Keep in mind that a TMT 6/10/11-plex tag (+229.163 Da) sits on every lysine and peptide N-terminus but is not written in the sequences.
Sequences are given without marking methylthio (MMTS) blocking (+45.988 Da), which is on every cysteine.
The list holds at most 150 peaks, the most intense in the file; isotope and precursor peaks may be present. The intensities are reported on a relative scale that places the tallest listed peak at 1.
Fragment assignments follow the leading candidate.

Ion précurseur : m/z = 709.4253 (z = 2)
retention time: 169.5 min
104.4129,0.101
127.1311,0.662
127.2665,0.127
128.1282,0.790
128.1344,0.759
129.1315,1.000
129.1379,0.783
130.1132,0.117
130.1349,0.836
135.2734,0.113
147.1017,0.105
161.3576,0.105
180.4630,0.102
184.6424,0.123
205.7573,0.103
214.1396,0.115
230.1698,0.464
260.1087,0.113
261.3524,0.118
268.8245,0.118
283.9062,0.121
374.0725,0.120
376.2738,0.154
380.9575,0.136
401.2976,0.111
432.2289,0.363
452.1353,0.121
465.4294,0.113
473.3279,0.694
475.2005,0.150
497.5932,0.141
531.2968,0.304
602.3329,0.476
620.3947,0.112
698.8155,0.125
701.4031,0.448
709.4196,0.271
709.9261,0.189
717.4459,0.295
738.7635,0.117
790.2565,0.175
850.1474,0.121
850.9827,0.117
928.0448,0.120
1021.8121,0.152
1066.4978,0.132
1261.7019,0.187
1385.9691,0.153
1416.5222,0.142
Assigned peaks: 376.2738 is y1+ | 473.3279 is y2+ | 620.3947 is y3+ | 717.4459 is y4+ | 432.2289 is b2+ | 531.2968 is b3+ | 602.3329 is b4+ | 701.4031 is b5+ | 709.4196 is prec++ | 230.1698 is cleaved tag | 127.1311 is reporter ion | 128.1282 is reporter ion | 128.1344 is reporter ion | 129.1315 is reporter ion | 129.1379 is reporter ion | 130.1349 is reporter ion | 709.9261 is prec++ M+1
Matches: {"SDVAVPFPK": "99%"}
Mods: only the fixed ones
Chemical formula: C61[13C]8H110N12[15N]2O17
Calculated mass: 1416.8382 Da
Precursor mass error: -1.6 ppm
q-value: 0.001
From protein: Quinone oxidoreductase (CRYZ, G1SIW8)
Order not fixed by the main ion series: S1-D2

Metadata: The sample was obtained from Oryctolagus cuniculus. The sample: strain: New Zealand White; material: left ventricular myocardium; tmt channels: daunorubicin-treated and saline control, 3 animals each. The protease used was trypsin. MS2 spectra: HCD, acquired on Q Exactive.